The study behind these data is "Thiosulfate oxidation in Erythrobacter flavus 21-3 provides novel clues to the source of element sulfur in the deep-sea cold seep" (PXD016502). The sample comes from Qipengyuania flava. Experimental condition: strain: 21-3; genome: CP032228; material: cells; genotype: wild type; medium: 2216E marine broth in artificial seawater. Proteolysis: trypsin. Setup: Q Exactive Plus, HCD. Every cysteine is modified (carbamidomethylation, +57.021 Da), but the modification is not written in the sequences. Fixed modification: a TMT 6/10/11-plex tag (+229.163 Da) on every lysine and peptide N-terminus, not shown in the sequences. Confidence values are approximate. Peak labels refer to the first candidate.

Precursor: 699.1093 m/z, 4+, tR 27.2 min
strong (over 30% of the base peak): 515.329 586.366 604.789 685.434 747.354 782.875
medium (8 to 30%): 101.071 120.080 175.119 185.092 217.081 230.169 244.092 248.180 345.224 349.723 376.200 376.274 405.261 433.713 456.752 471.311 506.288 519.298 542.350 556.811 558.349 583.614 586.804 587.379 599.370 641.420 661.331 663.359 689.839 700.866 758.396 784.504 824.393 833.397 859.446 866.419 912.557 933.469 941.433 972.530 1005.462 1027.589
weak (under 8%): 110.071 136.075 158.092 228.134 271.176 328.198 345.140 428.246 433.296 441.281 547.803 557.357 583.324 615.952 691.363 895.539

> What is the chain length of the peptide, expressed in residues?
Peptide length = 25 residues.

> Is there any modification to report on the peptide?
None to report.

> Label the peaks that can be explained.
Q immonium 101.071 | Y immonium 136.075 | y1-NH3 158.092 | y1 175.119 | internal TD 217.081 | internal QV 228.134 | intact tag 230.169 | internal DQ 244.092 | y2-NH3 271.176 | y3-NH3 328.198 | internal TDQ 345.140 | y3 345.224 | b4++ 376.200 | b5++ 433.713 | y4-NH3 441.281 | y5 515.329 | y6 586.366 | b9++ 604.789 | b10++ 661.331 | y7 685.434 | b11++ 689.839 | b12++ 747.354 | b13++ 782.875 | y8 784.504 | b14-H2O++ 824.393 | b14++ 833.397 | b5 866.419 | y9-NH3 895.539 | y9 912.557 | b16++ 941.433 | b17++ 1005.462 | y10 1027.589

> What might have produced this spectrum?
SRYDDIGGDIGDATTDQVVAGLGLR
Conf.: 99%

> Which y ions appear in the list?
y1, y3, y5, y6, y7, y8, y9 and y10.